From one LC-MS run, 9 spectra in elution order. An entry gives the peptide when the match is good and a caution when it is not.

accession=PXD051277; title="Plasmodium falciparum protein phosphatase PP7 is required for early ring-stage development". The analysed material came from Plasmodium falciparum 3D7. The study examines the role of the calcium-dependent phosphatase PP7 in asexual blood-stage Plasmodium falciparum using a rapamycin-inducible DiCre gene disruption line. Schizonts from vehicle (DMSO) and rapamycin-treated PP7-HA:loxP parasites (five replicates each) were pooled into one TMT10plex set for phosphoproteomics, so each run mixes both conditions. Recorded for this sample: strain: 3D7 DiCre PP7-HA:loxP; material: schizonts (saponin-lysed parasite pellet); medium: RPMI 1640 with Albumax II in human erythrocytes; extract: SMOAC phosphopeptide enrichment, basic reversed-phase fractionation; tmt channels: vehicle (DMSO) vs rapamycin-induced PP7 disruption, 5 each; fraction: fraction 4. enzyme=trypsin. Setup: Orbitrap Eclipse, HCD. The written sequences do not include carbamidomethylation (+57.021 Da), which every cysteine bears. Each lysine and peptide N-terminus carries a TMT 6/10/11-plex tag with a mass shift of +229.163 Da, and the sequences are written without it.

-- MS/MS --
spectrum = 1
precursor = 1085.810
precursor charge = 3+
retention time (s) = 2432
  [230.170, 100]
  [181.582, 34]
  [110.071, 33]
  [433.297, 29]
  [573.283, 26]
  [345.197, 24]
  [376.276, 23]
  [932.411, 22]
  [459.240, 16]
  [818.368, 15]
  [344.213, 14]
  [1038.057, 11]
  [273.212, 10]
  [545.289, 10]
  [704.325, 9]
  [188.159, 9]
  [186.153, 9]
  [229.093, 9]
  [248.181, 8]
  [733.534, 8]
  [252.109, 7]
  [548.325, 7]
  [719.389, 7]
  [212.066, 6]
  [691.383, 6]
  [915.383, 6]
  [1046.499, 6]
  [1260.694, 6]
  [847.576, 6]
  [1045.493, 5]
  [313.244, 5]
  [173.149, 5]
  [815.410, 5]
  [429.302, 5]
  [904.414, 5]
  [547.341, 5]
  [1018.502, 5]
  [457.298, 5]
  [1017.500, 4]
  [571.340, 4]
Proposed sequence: DNNMNNIHNNNNNNYNYNN(+0.98)GDNGK isolated at M+1
How sure: speculative, 35%
Close rivals: DNNMNNIHN(+0.98)NNNNNYNYNNGDNGK isolated at M+1 (speculative, 10%); DNNMNNIHNN(+0.98)NNNNYNYNNGDNGK isolated at M+1 (speculative, 5%); DNNMNNIHNNN(+0.98)NNNYNYNNGDNGK isolated at M+1 (speculative, 5%)
Labelled peaks for the first candidate: 110.07 (imm H); 229.09 (NN internal); 230.17 (whole tag); 252.11 (HN internal); 345.20 (b1); 376.28 (y1); 433.30 (y2); 459.24 (b2); 545.29 (a3); 547.34 (y3); 573.28 (b3); 704.33 (b4); 719.39 (y5); 818.37 (b5); 904.41 (a6); 915.38 (b6-NH3); 932.41 (b6); 1017.50 (a7); 1018.50 (a7 13C); 1045.49 (b7); 1046.50 (b7 13C)

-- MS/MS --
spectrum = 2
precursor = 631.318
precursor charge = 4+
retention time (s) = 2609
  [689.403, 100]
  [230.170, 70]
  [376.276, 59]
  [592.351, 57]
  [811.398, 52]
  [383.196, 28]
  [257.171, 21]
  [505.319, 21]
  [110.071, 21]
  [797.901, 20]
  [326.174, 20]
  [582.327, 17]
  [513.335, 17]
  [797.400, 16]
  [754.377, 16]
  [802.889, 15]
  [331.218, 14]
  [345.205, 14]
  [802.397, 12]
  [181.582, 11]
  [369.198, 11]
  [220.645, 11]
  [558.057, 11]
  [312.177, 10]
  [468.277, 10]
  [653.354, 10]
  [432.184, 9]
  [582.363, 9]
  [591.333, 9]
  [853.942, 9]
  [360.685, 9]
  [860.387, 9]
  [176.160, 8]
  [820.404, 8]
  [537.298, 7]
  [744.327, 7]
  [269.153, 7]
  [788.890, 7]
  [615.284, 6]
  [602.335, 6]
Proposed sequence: THS(+79.97)NNLEERTNNIPSEK isolated at M+1
How sure: firm, 99%
Modifications: phosphorylation on S3 | Calculated monoisotopic mass: 2520.2375 Da | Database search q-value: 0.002 | Source protein: Vacuolar protein sorting-associated protein 9, putative (PF3D7_0815800, Q8IAZ5)
Labelled peaks: 110.07 (imm H); 230.17 (whole tag); 269.15 (b3-H3PO4(2+)); 326.17 (b4-H3PO4(2+)); 331.22 (b1); 345.21 (y4(2+)); 376.28 (y1); 383.20 (b5-H3PO4(2+)); 432.18 (b5(2+)); 468.28 (b2); 505.32 (y2); 537.30 (b3-H3PO4); 592.35 (y3); 689.40 (y4); 754.38 (b11-H3PO4(2+)); 811.40 (b12-H3PO4(2+)); 860.39 (b12(2+))

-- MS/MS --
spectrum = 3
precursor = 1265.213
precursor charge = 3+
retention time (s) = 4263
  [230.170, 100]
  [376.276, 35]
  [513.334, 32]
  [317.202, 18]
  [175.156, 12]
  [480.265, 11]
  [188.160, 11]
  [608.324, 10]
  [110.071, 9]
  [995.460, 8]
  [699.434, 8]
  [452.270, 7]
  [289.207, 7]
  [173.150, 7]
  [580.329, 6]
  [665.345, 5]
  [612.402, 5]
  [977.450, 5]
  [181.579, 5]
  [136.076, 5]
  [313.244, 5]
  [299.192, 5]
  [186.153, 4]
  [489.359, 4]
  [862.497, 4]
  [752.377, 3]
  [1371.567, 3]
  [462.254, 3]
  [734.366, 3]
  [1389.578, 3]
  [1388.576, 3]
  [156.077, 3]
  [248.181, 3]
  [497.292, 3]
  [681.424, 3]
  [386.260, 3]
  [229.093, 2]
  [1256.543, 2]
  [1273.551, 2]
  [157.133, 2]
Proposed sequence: SYQGSQDYDDKES(+79.97)VNSS(+79.97)S(+79.97)QQYSVHK
How sure: speculative, 25%
Close rivals: SYQGSQDYDDKES(+79.97)VNS(+79.97)SS(+79.97)QQYSVHK (speculative, 25%); SYQGSQDYDDKESVNS(+79.97)S(+79.97)S(+79.97)QQYSVHK (speculative, 25%); SYQGSQDYDDKES(+79.97)VNS(+79.97)S(+79.97)SQQYSVHK (speculative, 20%)
The doubt is over which residue is modified.
Source protein: Glideosome-associated protein 40, putative (PF3D7_0515700, Q8I3V1)
Labelled peaks for the first candidate: 110.07 (imm H); 136.08 (imm Y); 230.17 (whole tag); 289.21 (a1); 317.20 (b1); 376.28 (y1); 452.27 (a2); 462.25 (b2-H2O); 480.27 (b2); 513.33 (y2); 580.33 (a3); 608.32 (b3); 612.40 (y3); 665.35 (b4); 681.42 (y4-H2O); 699.43 (y4); 734.37 (b5-H2O); 752.38 (b5); 862.50 (y5); 977.45 (b7-H2O); 995.46 (b7); 1273.55 (b9); 1388.58 (b10); 1389.58 (b10 13C)

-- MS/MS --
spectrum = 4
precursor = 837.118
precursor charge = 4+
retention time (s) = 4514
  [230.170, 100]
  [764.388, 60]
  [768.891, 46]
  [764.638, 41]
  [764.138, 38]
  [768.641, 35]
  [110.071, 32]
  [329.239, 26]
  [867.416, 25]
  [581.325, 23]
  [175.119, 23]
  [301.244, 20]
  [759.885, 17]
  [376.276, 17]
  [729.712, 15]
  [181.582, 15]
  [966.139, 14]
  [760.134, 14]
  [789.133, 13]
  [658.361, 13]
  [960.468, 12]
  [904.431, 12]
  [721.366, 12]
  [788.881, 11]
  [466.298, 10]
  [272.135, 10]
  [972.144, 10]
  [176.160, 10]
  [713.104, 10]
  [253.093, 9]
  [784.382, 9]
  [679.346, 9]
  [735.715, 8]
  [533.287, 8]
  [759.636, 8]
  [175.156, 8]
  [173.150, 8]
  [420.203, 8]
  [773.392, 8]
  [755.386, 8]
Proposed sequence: VHDNGDCLS(+79.97)RKENS(+79.97)INS(+79.97)STLMNR
How sure: fair, 75%
Labelled peaks: 110.07 (imm H); 175.12 (y1); 230.17 (whole tag); 272.14 (y2-NH3); 301.24 (a1); 329.24 (b1); 420.20 (y3); 466.30 (b2); 533.29 (y4); 581.33 (b3); 721.37 (y6); 867.42 (b6); 904.43 (y8-H3PO4)

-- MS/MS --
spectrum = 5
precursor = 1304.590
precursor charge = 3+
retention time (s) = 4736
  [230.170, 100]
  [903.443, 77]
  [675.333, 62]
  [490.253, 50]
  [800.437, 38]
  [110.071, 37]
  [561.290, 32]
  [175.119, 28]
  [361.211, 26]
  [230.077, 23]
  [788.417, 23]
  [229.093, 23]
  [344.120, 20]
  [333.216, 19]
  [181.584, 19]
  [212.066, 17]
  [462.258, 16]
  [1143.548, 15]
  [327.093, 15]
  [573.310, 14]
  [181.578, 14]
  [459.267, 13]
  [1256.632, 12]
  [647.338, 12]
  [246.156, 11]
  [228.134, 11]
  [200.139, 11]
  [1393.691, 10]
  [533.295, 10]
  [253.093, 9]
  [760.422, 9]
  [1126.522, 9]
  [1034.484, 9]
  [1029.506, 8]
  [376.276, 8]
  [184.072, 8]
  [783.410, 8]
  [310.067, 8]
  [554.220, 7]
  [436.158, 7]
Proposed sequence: MEANLDMNNDNINNDNINNDHLNNDNINNVAR isolated at M+1
How sure: tentative, 40%
Close rivals: MEANLDMNN(+0.98)DNINNDNINNDHLNNDNINNVAR (speculative, 10%); MEANLDMNNDNINN(+0.98)DNINNDHLNNDNINNVAR (speculative, 10%); MEANLDMNNDNINNDN(+0.98)INNDHLNNDNINNVAR (speculative, 10%)
The 1 Da shift has two readings: isotope or deamidation.
Labelled peaks for the first candidate: 110.07 (imm H); 175.12 (y1); 200.14 (NL-CO internal); 228.13 (NL internal); 229.09 (NN internal); 230.08 (ND internal); 230.17 (whole tag); 246.16 (y2); 253.09 (DH internal); 333.22 (a1); 344.12 (NND internal); 361.21 (b1); 459.27 (y4); 462.26 (a2); 490.25 (b2); 533.30 (a3); 561.29 (b3); 573.31 (y5); 647.34 (a4); 675.33 (b4); 760.42 (a5); 783.41 (y7-NH3); 788.42 (b5); 800.44 (y7); 903.44 (b6); 1029.51 (y9); 1034.48 (b7); 1126.52 (y10-NH3); 1143.55 (y10); 1256.63 (y11); 1393.69 (y12)

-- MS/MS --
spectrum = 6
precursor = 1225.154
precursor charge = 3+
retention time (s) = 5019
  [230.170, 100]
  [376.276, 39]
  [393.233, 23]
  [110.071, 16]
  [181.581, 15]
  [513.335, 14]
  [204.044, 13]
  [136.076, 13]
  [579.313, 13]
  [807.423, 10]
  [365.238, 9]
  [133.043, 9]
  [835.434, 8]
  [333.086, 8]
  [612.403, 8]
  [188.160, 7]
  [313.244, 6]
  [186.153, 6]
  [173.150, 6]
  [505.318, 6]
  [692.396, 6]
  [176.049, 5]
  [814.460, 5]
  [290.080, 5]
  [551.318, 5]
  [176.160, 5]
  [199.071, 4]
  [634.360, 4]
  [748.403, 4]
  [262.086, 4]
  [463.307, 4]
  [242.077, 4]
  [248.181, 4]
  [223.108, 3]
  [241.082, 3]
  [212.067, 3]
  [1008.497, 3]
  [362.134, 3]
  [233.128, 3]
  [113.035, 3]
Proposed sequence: YWIDSNTS(+79.97)S(+79.97)DNDNNNNNNDNHSNEEK isolated at M+1
How sure: speculative, 20%
Close rivals: YWIDSNT(+79.97)S(+79.97)SDNDNNNNNNDNHSNEEK isolated at M+1 (speculative, 15%); YWIDSNT(+79.97)SS(+79.97)DNDNNNNNNDNHSNEEK isolated at M+1 (speculative, 15%)
The doubt is over which residue is modified.
Labelled peaks for the first candidate: 110.07 (imm H); 136.08 (imm Y); 230.17 (whole tag); 365.24 (a1); 376.28 (y1); 393.23 (b1); 505.32 (y2); 551.32 (a2); 579.31 (b2); 634.36 (y3); 692.40 (b3); 748.40 (y4); 807.42 (b4); 835.43 (y5); 1008.50 (b6)

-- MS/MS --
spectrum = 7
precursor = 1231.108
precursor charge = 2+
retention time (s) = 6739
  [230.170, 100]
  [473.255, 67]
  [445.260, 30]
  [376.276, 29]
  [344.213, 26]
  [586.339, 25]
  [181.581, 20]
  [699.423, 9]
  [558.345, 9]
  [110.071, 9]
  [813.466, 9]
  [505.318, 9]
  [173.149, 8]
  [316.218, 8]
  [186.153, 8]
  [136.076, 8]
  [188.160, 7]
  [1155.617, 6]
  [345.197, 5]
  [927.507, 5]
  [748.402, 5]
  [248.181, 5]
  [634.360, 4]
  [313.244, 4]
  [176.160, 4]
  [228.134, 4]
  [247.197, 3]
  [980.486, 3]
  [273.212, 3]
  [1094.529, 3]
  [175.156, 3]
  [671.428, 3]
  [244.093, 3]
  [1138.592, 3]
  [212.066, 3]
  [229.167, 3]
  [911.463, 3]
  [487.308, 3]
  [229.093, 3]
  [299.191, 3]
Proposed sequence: NEILNNLDINS(+79.97)YNEEK isolated at M+1
How sure: firm, 99%
Modifications: phosphorylation on S11 | Calculated monoisotopic mass: 2459.1987 Da | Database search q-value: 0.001 | Source protein: Uncharacterized protein (PF3D7_0825000, C0H4X7)
Labelled peaks: 136.08 (imm Y); 228.13 (LN internal); 229.09 (NN internal); 230.17 (whole tag); 244.09 (NE internal); 316.22 (a1); 344.21 (b1); 376.28 (y1); 445.26 (a2); 473.26 (b2); 487.31 (y2-H2O); 505.32 (y2); 558.35 (a3); 586.34 (b3); 634.36 (y3); 671.43 (a4); 699.42 (b4); 748.40 (y4); 813.47 (b5); 911.46 (y5); 927.51 (b6); 980.49 (y6-H3PO4); 1094.53 (y7-H3PO4); 1138.59 (b8-NH3); 1155.62 (b8)

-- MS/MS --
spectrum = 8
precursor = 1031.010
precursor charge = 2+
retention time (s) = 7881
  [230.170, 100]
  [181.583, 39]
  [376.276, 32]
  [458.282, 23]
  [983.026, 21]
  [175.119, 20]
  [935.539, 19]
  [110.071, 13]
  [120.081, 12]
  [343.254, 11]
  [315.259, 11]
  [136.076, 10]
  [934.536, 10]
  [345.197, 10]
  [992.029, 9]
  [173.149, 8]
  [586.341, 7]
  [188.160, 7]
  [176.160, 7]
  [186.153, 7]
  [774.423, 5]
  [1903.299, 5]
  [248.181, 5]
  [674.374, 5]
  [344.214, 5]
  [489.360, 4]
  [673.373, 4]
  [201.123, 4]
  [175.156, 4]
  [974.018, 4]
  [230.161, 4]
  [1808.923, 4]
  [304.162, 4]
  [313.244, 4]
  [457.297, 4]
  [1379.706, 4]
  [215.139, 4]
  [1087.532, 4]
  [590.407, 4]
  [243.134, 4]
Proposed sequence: LDQSTAS(+79.97)N(+0.98)GLFTVIER
How sure: fair, 80%
Labelled peaks: 120.08 (imm F); 175.12 (y1); 230.17 (whole tag); 304.16 (y2); 315.26 (a1); 343.25 (b1); 458.28 (b2); 586.34 (b3); 673.37 (b4); 774.42 (b5); 934.54 (y8)

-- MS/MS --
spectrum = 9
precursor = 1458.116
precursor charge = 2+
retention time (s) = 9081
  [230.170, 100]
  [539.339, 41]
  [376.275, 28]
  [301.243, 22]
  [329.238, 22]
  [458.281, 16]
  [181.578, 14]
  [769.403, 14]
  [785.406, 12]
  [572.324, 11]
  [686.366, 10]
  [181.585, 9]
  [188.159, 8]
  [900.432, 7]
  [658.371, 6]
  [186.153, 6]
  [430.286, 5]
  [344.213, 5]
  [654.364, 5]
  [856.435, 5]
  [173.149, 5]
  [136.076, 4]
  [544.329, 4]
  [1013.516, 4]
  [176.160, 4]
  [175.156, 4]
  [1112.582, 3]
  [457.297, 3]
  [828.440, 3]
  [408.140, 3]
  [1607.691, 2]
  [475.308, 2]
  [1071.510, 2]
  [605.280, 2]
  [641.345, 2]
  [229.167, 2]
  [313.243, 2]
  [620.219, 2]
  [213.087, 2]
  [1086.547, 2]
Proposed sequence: VENNT(+79.97)SMT(+79.97)EYEDVIDMDYK isolated at M+1
How sure: speculative, 30%
Close rivals: VENNT(+79.97)SMTEY(+79.97)EDVIDMDYK isolated at M+1 (speculative, 25%); VENNTS(+79.97)MT(+79.97)EYEDVIDMDYK isolated at M+1 (speculative, 20%); VENNTS(+79.97)MTEY(+79.97)EDVIDMDYK isolated at M+1 (speculative, 15%)
The doubt is over which residue is modified.
Source protein: Uncharacterized protein (PF3D7_1237900, Q8I544)
Labelled peaks for the first candidate: 136.08 (imm Y); 230.17 (whole tag); 301.24 (a1); 329.24 (b1); 376.28 (y1); 408.14 (YED internal); 430.29 (a2); 458.28 (b2); 539.34 (y2); 544.33 (a3); 572.32 (b3); 654.36 (y3); 658.37 (a4); 686.37 (b4); 769.40 (b5-H3PO4); 785.41 (y4); 856.44 (b6-H3PO4); 900.43 (y5); 1013.52 (y6); 1112.58 (y7)